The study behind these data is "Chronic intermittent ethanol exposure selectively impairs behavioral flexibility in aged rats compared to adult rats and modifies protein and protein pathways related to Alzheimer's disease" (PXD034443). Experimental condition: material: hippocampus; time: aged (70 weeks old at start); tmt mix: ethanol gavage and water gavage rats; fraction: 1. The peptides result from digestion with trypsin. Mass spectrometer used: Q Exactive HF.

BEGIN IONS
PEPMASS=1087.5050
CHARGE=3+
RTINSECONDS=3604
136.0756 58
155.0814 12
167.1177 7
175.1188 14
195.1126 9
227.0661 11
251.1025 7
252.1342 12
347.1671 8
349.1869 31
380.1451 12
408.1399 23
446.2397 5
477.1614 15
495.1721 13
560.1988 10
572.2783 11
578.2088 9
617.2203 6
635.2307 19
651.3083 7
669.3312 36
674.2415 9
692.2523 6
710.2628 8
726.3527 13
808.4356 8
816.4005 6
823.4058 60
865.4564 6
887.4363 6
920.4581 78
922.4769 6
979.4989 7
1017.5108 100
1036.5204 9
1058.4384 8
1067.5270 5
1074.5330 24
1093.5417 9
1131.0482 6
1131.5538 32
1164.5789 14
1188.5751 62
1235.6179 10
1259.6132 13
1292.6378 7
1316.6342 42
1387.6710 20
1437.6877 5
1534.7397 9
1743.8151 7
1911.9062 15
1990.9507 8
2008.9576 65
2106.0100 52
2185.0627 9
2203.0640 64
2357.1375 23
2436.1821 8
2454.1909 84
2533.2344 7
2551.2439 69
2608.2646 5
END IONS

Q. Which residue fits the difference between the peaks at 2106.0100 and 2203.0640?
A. Delta = 97.0540; match: proline (P) (residue mass 97.0528).

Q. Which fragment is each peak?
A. 136.0756 is immonium Y | 155.0814 is int GP | 167.1177 is int PP-CO | 175.1188 is y1 | 195.1126 is int PP | 227.0661 is b2-H2O | 251.1025 is int YS | 252.1342 is int GPP | 347.1671 is y3 | 349.1869 is int GPPP | 380.1451 is a3 | 408.1399 is b3 | 446.2397 is int PPPGP | 477.1614 is b4-H2O | 495.1721 is b4 | 572.2783 is y6 | 578.2088 is b5-H2O | 635.2307 is b6-H2O | 669.3312 is y7 | 692.2523 is b7-H2O | 710.2628 is b7 | 726.3527 is y8 | 823.4058 is y9 | 920.4581 is y10 | 1017.5108 is y11 | 1058.4384 is b11 | 1074.5330 is y12 | 1131.5538 is y13 | 1188.5751 is y14 | 1259.6132 is y15 | 1316.6342 is y16 | 1387.6710 is y17 | 1743.8151 is y23 | 1911.9062 is y25 | 1990.9507 is y26-H2O | 2008.9576 is y26 | 2106.0100 is y27 | 2185.0627 is y28-H2O | 2203.0640 is y28 | 2357.1375 is y30 | 2436.1821 is y31-H2O | 2454.1909 is y31 | 2533.2344 is y32-H2O | 2551.2439 is y32 | 2608.2646 is y33

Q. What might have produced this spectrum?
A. (+42.01)-SDYSTGGPPPGPPPPAGGGGGAAGAGGGPPPGPPGAGDR, probability 99%